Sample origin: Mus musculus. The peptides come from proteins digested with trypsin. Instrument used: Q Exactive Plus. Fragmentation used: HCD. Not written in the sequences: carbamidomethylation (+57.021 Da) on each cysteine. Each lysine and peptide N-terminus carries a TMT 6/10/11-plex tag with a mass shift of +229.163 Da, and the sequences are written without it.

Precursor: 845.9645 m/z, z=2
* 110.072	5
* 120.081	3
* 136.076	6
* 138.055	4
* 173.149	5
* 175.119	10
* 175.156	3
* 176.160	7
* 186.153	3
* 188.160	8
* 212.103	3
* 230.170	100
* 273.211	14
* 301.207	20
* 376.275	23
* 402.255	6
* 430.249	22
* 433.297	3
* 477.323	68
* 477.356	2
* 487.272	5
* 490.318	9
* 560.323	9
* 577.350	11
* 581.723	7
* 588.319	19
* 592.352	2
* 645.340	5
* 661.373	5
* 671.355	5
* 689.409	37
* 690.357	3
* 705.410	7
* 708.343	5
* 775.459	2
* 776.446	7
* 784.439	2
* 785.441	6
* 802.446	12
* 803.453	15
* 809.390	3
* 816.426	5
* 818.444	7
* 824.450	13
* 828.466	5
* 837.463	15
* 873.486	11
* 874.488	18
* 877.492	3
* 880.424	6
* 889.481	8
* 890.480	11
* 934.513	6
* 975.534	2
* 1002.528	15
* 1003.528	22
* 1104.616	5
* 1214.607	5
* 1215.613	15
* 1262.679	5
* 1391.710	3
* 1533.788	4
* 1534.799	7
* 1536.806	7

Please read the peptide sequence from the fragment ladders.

Precursor: m/z 845.9645; charge: 2+; neutral mass: 1689.914 Da.

The y series goes from the C-terminus, and its starting value is water plus a proton (19.018):
y1 376.275: +357.257 = K(+229.16)
y2 477.323: +101.048 = T
y3 592.352: +115.029 = D
y5 818.444: +226.092 = possibly E + P
y6 889.481: +71.037 = A
Interval from the last y ion to the full peptide (MH+): 801.44 = an open gap

b series, read from the N-terminus, beginning at a proton (1.007):
b1 301.207: +300.200 = A with the terminal +229.16
b2 430.249: +129.042 = E
b3 487.272: +57.023 = G
b4 588.319: +101.047 = T
b6 802.446: +214.127 = possibly L/I + T
b7 873.486: +71.040 = A
b8 1002.528: +129.042 = E
b10 1214.607: +212.079 = possibly D + P
Interval from the last b ion to the full peptide (MH+ less H2O): 458.30 = possibly K(+229.16) + T

Given the precursor mass, the b ion at 1002.528 and the y ion at 592.352 break bonds that are 97.05 apart: P

From these steps alone: AEGT{214.127}AEPDTK.

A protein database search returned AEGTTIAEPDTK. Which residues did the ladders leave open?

The gap of 214.127 is TI, calculated 214.132.
The whole peptide comes to 1689.919 Da, against 1689.914 measured.

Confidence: 99%
Interpreted peaks:
230.170 → intact tag
477.323 → y2
376.275 → y1
430.249 → b2
301.207 → b1
588.319 → b4
1002.528 → b8
273.211 → a1
802.446 → b6
873.486 → b7
560.323 → a4
889.481 → y6
818.444 → y5
402.255 → a2
1214.607 → b10
487.272 → b3
671.355 → b5-18
592.352 → y3
784.439 → b6-18